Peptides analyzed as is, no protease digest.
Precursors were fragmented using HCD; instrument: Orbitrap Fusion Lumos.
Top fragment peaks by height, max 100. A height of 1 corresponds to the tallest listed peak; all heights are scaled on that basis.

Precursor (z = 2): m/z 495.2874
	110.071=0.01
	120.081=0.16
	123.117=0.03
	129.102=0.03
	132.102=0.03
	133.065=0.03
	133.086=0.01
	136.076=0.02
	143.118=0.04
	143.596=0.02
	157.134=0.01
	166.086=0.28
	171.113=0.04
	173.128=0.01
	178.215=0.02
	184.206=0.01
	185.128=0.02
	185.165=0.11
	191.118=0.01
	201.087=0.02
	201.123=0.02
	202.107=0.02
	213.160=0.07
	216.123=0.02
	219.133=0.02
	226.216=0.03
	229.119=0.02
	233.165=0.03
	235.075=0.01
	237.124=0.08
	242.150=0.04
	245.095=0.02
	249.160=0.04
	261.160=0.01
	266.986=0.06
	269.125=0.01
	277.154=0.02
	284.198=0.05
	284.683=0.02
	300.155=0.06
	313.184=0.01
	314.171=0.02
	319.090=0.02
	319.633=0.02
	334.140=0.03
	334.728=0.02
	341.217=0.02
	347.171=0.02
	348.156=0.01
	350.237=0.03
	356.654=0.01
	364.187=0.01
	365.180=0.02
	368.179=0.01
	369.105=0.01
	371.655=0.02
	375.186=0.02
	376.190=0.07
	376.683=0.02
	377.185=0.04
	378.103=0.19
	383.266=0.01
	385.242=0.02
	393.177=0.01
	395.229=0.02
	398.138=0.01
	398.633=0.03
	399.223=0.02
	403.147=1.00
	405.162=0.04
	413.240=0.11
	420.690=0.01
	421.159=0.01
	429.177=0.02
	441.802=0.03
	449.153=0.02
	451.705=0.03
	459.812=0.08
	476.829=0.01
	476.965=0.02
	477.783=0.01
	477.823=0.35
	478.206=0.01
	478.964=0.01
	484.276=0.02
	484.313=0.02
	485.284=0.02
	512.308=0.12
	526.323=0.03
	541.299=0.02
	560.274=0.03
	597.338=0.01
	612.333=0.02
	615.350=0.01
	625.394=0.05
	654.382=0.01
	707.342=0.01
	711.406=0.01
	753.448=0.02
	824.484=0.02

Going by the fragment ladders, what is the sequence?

Precursor neutral mass is 988.560 Da (m/z 495.2874, charge state 2+).

y ladder, read from the C-terminal end, beginning with water plus a proton (19.018):
y1 166.086: +147.068 = F
y2 237.124: +71.038 = A
y3 365.180: +128.056 = Q
From the final y ion to the full peptide (MH+): 624.39 = an open gap

For the b series, read from the N-terminus and start from a proton (1.007):
b2 213.160: +212.153 = a mass that would fit L/I + V
b3 284.198: +71.038 = A
b4 413.240: +129.042 = E
b5 512.308: +99.068 = V
b6 625.394: +113.086 = L/I
b7 753.448: +128.054 = Q
b8 824.484: +71.036 = A
From the last b ion up to MH+ less water: 147.07 = F

So far the sequence reads {212.153}AEVLQAF, with masses in place of the unread parts. I and L are not distinguished.

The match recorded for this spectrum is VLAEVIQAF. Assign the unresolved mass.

212.153: VL, 212.152 by calculation
The whole peptide comes to 988.559 Da, against 988.560 measured.

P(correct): 0.99
Fragment ions:
166.086  y1
237.124  y2
365.180  y3
213.160  b2
284.198  b3
413.240  b4
512.308  b5
625.394  b6
753.448  b7
824.484  b8
347.171  y3-H2O
348.156  y3-NH3
395.229  b4-H2O
185.165  a2
385.242  a4
484.313  a5
300.155  int(AEV)
313.184  int(IQA)
314.171  int(LAE)
341.217  int(VIQ)
120.081  immonium F